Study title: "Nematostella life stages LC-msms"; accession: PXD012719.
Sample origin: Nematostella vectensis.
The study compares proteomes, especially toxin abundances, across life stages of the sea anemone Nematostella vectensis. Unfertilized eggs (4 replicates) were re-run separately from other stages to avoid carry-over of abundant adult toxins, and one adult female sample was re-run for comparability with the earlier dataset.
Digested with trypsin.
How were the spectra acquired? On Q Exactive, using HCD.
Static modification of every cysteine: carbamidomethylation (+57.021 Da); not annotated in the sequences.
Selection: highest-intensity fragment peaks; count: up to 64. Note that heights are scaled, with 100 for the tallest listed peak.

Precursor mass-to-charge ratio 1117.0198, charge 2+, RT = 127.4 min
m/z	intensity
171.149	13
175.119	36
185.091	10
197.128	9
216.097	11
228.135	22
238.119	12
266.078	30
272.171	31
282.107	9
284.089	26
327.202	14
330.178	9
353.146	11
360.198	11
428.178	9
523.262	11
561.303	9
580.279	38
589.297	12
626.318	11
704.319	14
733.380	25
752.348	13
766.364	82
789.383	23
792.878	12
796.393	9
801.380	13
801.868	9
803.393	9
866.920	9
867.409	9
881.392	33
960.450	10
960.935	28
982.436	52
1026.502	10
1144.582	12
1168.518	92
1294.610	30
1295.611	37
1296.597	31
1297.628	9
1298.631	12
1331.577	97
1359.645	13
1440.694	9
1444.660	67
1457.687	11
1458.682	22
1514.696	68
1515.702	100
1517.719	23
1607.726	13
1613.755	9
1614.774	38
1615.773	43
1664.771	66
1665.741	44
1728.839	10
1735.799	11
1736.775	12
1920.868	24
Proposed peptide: VVDPSAGYLYWTDWGYNAR
Posterior probability: 0.99
PTMs: none; Chemical formula: C105H141N25O30; Theoretical neutral mass: 2232.0276 Da; Precursor error: -1.2 ppm; Matched intensity: 44%; Bond coverage: 14 of 18; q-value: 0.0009; Organism: Nematostella vectensis; Measured neutral mass: 2232.025 Da
Explained peaks: a2 (171.149), y1 (175.119), int(PS) (185.091), int(SAG) (216.097), y3 (360.198), y4 (523.262), y5 (580.279), int(PSAGYL) (589.297), b7 (626.318), y6 (766.364), b8 (789.383), y7 (881.392), y16 2+ (960.450), y8 (982.436), y9 (1168.518), y10 (1331.577), y11 (1444.660), y12 (1607.726), y13 (1664.771), y14 (1735.799)